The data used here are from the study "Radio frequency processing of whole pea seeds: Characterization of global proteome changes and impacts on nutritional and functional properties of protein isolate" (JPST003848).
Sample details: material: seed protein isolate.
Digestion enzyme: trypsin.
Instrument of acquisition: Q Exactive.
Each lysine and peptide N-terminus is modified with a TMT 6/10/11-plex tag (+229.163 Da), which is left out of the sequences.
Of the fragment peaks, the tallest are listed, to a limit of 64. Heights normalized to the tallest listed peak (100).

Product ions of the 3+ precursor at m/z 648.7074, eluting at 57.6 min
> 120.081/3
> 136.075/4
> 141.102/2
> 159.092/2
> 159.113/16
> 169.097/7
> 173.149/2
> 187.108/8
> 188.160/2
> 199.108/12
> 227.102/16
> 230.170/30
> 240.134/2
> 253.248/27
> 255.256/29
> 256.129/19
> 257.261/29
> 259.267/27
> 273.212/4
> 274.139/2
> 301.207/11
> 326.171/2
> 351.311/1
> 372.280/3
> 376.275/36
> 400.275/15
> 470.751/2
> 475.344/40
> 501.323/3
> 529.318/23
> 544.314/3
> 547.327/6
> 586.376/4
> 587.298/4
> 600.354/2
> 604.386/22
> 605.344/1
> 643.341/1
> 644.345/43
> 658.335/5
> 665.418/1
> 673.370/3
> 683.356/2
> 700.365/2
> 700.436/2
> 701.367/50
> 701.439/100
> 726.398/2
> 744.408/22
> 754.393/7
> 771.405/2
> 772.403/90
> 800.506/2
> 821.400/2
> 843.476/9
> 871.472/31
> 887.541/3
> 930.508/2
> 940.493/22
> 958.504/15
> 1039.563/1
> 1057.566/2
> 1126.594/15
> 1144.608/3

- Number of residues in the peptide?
  Number of residues: 15.

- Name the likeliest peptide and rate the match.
  1) AVEN(+0.98)GAVSVSVPEVK	99%

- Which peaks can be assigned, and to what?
  int. VS-CO = 159.113; int. VS-H2O = 169.097; int. VS = 187.108; int. PE-CO = 199.108; int. PE = 227.102; cleaved tag = 230.170; int. SVS-H2O = 256.129; a1+ = 273.212; int. SVS = 274.139; b1+ = 301.207; int. VPE = 326.171; a2+ = 372.280; y1+ = 376.275; b2+ = 400.275; y2+ = 475.344; a3+ = 501.323; b3+ = 529.318; y3-H2O+ = 586.376; y3+ = 604.386; b4+ = 644.345; a5+ = 673.370; b5-H2O+ = 683.356; b5+ = 701.367; y4+ = 701.439; a6+ = 744.408; b6-H2O+ = 754.393; b6+ = 772.403; y5+ = 800.506; a7+ = 843.476; b7+ = 871.472; y6+ = 887.541; a8+ = 930.508; b8-H2O+ = 940.493; b8+ = 958.504; b9-H2O+ = 1039.563; b9+ = 1057.566; b10-H2O+ = 1126.594; b10+ = 1144.608

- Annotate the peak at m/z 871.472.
  The peak at m/z 871.472 belongs to b7+, i.e. the first 7 residues (AVENGAV), charge 1+.